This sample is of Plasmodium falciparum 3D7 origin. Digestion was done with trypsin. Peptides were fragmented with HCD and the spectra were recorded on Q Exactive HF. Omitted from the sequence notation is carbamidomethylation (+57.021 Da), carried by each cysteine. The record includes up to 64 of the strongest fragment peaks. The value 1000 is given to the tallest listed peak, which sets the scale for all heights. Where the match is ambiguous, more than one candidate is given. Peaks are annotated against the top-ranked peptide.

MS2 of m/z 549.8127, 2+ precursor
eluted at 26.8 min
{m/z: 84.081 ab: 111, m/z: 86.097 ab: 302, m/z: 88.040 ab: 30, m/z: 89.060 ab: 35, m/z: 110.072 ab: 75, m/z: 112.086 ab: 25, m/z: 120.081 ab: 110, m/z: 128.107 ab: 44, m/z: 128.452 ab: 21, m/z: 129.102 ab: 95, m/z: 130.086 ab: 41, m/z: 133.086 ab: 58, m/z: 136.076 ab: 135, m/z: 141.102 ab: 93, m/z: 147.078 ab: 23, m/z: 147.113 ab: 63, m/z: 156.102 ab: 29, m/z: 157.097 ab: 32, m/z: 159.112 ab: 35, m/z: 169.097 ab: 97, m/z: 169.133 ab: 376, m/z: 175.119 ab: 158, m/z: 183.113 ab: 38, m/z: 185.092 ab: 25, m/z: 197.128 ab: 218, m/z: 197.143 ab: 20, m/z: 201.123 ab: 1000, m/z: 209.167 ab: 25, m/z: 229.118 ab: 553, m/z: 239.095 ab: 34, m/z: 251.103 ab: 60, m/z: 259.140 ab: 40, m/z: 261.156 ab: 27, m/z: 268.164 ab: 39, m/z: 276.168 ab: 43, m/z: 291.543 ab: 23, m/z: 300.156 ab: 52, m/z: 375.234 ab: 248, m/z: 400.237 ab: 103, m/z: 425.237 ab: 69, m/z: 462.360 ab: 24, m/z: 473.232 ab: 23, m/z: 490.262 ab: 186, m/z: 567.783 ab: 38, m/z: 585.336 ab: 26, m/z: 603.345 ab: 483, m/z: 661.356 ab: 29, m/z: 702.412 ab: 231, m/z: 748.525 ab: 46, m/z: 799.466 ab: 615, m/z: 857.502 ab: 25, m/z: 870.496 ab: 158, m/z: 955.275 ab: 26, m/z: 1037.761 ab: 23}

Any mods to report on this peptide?
The answer is no.

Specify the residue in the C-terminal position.
It is arginine (R).

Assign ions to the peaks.
ion	m/z
y_1	175.119
y_2	276.168
y_3	375.234
y_4	490.262
y_5	603.345
y_6	702.412
y_7	799.466
y_7++	400.237
y_8	870.496
b_2	229.118
b_3	300.156
y_2-NH3	259.140
y_4-NH3	473.232
y_5-H2O	585.336
a_1	88.040
a_2	201.123
int. AP-CO	141.102
int. AP	169.097
int. PV-CO	169.133
int. PV	197.128
int. APV	268.164
int. PVID	425.237
L/I immonium	86.097
R-NH3 immonium	112.086

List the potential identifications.
DIAPVIDVTR
Posterior probability: 99%
Also possible: none

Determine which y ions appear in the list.
y1, y2, y3, y4, y5, y6, y7 and y8.

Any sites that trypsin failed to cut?
None present.

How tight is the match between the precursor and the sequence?
The computed m/z is 549.8113; the error is therefore +2.5 ppm.

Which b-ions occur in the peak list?
b2 and b3.